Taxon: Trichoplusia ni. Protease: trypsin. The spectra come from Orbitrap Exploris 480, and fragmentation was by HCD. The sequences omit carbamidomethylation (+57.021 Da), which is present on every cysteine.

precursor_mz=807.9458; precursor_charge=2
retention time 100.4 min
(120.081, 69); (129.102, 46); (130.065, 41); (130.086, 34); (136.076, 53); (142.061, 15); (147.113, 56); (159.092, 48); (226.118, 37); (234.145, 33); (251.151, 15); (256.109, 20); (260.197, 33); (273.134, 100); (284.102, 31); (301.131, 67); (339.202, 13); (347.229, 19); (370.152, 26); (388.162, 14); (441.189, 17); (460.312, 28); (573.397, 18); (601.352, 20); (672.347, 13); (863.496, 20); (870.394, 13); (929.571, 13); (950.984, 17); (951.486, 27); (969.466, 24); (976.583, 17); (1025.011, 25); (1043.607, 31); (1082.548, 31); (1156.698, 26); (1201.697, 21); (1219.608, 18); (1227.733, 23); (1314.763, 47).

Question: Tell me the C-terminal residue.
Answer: K = lysine.

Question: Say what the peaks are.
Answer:
147.113: y1 +K
234.145: y2 +S
347.229: y3 +L
460.312: y4 +L
573.397: y5 +I
929.571: y8 +DQI
1043.607: y9 +N
1156.698: y10 +L
1227.733: y11 +A
1314.763: y12 +S
301.131: b2 +NW
388.162: b3 +S
129.102: y1-H2O
130.086: y1-NH3
284.102: b2-NH3
370.152: b3-H2O
441.189: b4-H2O
273.134: a2
159.092: Imm-W

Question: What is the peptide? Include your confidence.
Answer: NWSALNDQIILLSK - almost certain, 99%

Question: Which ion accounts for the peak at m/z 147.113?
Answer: Peak at m/z 147.113, assigned y1: the last residue (K), charge 1+.

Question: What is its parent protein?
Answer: 26S proteasome non-ATPase regulatory subunit 12 (LOC113491986, A0A7E5V9S2), residues 82 to 95.

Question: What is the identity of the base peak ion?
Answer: Ion a2 is the peak at m/z 273.134: the first 2 residues (NW), charge 1+, minus CO.

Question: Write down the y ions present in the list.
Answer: y1, y2, y3, y4, y5, y8, y9, y10, y11 and y12.